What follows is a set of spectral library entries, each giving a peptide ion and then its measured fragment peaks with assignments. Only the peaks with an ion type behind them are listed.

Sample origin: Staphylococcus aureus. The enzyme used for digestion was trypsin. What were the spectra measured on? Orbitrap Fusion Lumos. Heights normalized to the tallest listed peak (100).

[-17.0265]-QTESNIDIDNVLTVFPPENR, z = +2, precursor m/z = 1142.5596
```text
  {120.080, 4} imm F
  {175.119, 3} y1
  {183.112, 3} TV-18 internal
  {185.164, 5} VL-28 internal
  {201.123, 8} TV internal
  {213.087, 4} b2
  {213.160, 4} VL internal
  {216.098, 4} EN-28 internal
  {228.133, 6} NI internal
  {229.118, 14} ID internal
  {244.093, 3} EN internal
  {289.161, 11} y2
  {324.118, 5} b3-18
  {342.129, 8} b3
  {343.162, 4} NID internal
  {411.149, 4} b4-18
  {515.259, 6} y4
  {525.195, 7} b5-18
  {543.204, 10} b5
  {595.283, 8} y5-17
  {612.309, 100} y5
  {656.289, 41} b6
  {753.312, 6} b7-18
  {754.290, 5} b7-17
  {759.379, 75} y6
  {771.316, 7} b7
  {858.458, 7} y7
  {884.413, 7} b8
  {959.494, 31} y8
  {1072.581, 21} y9
  {1195.522, 6} b11-17
  {1212.555, 34} b11
  {1285.674, 8} y11
  {1400.721, 25} y12
  {1513.781, 8} y13
  {1628.824, 29} y14
```
Estimated confidence: very high

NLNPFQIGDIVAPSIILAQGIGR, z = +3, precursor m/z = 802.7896
```text
  {120.081, 3} imm F
  {143.118, 1} IG-28 internal
  {157.096, 1} PS-28 internal
  {167.081, 3} PS-18 internal
  {171.113, 1} IG internal
  {175.118, 3} y1
  {183.112, 2} SI-18 internal
  {185.092, 3} PS internal
  {199.180, 2} II-28 internal
  {200.139, 6} a2
  {201.123, 1} SI internal
  {211.108, 2} b2-17
  {227.175, 2} II internal
  {228.134, 11} b2
  {232.140, 3} y2
  {242.149, 1} QI internal
  {245.128, 2} PF internal
  {280.166, 4} PSI-18 internal
  {284.197, 1} IVA internal
  {286.141, 2} IGD internal
  {298.176, 6} PSI internal
  {342.177, 3} b3
  {359.171, 1} NPF internal
  {369.215, 1} APSI internal
  {373.187, 9} PFQ internal
  {402.246, 8} y4
  {411.260, 3} PSII internal
  {486.271, 2} PFQI internal
  {487.231, 2} NPFQ internal
  {513.282, 2} y5-17
  {530.305, 7} y5
  {601.342, 24} y6
  {658.320, 11} PFQIGD internal
  {714.423, 27} y7
  {810.419, 6} b7-17
  {827.504, 31} y8
  {867.442, 1} b8-17
  {940.593, 6} y9
  {999.491, 14} b9
  {1027.623, 14} y10
  {1095.545, 3} b10-17
  {1112.571, 10} b10
  {1124.677, 100} y11
  {1195.708, 25} y12
  {1282.672, 4} b12
  {1294.780, 7} y13
  {1579.899, 5} y16
```
Estimated confidence: very high

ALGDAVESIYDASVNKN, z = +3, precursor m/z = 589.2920
```text
  {133.060, 16} y1
  {136.075, 100} imm Y
  {157.133, 56} a2
  {159.075, 9} AS internal
  {173.128, 12} SI-28 internal
  {185.127, 30} b2
  {187.071, 8} DA internal
  {201.122, 16} SI internal
  {242.149, 8} b3
  {244.092, 20} GDA internal
  {251.102, 9} YD-28 internal
  {261.155, 25} y2
  {279.097, 33} YD internal
  {375.199, 40} y3
  {428.208, 11} b5
  {457.241, 15} y4-17
  {474.268, 25} y4
  {527.281, 26} b6
  {561.299, 59} y5
  {615.310, 14} y6-17
  {632.336, 60} y6
  {725.349, 34} b8-18
  {730.345, 26} y7-17
  {743.364, 24} b8
  {747.361, 74} y7
  {910.422, 81} y8
```
Estimated confidence: very high